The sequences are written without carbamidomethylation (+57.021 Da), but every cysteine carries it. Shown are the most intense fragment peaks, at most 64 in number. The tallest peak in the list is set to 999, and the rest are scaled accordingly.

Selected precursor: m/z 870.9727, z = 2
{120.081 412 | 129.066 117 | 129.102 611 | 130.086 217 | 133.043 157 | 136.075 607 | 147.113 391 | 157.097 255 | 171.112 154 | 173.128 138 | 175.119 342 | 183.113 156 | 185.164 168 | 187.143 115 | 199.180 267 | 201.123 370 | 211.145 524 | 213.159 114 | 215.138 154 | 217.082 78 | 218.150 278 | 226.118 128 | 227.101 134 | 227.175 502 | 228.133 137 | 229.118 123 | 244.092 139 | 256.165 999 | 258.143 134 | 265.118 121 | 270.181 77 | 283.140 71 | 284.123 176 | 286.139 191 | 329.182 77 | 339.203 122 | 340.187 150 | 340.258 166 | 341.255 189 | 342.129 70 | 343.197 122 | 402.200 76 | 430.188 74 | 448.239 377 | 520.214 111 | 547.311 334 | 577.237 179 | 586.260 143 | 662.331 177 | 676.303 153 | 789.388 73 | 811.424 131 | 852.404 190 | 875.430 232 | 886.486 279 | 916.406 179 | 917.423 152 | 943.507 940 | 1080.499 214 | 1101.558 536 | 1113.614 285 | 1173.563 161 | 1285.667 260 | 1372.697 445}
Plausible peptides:
1. VGVISGDGIGPEIVTEAK: 99%
Mods: none
Theoretical neutral mass: 1739.9305 Da
Precursor mass error: +0.2 ppm
Share of listed intensity explained: 50%
Backbone bonds with an ion: 11 of 17
Precursor neutral mass: 1739.931 Da
Order not fixed by the main ion series: V1-G2, G6-D7, G8-I9, P11-I13, T15-E16
Peak assignments: 147.113 (y1), 218.150 (y2), 448.239 (y4), 547.311 (y5), 886.486 (y8), 943.507 (y9), 1113.614 (y11), 1285.667 (y13), 1372.697 (y14), 157.097 (b2), 256.165 (b3), 130.086 (y1-NH3), 201.123 (y2-NH3), 329.182 (y3-H2O), 129.102 (a2), 171.112 (int(GI)), 185.164 (int(VI-CO)), 213.159 (int(VI)), 227.101 (int(PE)), 228.133 (int(GIG)), 258.143 (int(ISG)), 270.181 (int(GVI)), 284.123 (int(GPE)), 286.139 (int(DGI)), 340.187 (int(PEI))

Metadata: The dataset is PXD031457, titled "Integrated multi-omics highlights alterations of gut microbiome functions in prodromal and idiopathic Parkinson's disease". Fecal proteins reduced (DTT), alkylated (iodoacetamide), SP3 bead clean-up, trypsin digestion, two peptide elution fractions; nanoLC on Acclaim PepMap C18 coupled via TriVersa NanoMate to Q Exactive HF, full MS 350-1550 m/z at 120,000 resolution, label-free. The sample: organism: human gut metagenome; material: feces. Cleavage enzyme: trypsin. Mass spectrometer used: Q Exactive HF.